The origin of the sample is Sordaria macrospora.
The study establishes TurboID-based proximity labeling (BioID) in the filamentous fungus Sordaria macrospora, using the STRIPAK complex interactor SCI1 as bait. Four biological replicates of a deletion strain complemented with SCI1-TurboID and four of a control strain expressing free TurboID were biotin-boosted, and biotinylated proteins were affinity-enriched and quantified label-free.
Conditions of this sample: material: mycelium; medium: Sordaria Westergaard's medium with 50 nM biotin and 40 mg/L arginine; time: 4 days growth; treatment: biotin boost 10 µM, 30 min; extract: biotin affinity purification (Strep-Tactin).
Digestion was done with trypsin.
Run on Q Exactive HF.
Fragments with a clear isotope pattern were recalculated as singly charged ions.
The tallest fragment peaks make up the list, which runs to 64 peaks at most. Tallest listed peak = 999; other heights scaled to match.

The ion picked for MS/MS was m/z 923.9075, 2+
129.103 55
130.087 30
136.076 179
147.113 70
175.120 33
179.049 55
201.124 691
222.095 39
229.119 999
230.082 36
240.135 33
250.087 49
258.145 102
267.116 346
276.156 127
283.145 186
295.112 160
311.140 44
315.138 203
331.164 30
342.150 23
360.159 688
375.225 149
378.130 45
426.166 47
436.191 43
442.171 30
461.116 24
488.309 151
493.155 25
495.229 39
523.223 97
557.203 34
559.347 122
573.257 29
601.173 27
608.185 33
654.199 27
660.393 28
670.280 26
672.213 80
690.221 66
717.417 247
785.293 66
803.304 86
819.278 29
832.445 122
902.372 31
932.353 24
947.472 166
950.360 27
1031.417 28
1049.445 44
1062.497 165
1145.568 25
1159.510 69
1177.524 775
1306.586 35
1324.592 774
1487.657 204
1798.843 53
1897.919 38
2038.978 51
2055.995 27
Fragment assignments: [(147.113, "y1 +K"), (276.156, "y2 +E"), (375.225, "y3 +V"), (488.309, "y4 +L"), (559.347, "y5 +A"), (660.393, "y6 +T"), (717.417, "y7 +G"), (832.445, "y8 +D"), (947.472, "y9 +D"), (1062.497, "y10 +D"), (1177.524, "y11 +N(deam)"), (1324.592, "y12 +F"), (1487.657, "y13 +Y"), (229.119, "b2 +DI"), (360.159, "b3 +M"), (523.223, "b4 +Y"), (129.103, "y1-18"), (130.087, "y1-17"), (258.145, "y2-18"), (1159.510, "y11-18"), (1306.586, "y12-18"), (342.150, "b3-18"), (201.124, "a2"), (495.229, "a4"), (267.116, "MY-28 internal"), (283.145, "YF-28 internal"), (295.112, "MY internal"), (311.140, "YF internal"), (378.130, "FN(deam)D internal"), (426.166, "YFN(deam) internal"), (461.116, "N(deam)DDD internal"), (493.155, "FN(deam)DD internal"), (136.076, "Y immonium")]
Peptide: DIMYFN(deam)DDDGTALVEK (prob. 99%)
Calculated monoisotopic mass: 1845.7979 Da; Precursor mass error: +1.4 ppm; Intensity explained: 83%; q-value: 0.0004; Protein match: 6-phosphogluconate dehydrogenase, decarboxylating (SMACR_02832, A0A8S9A005)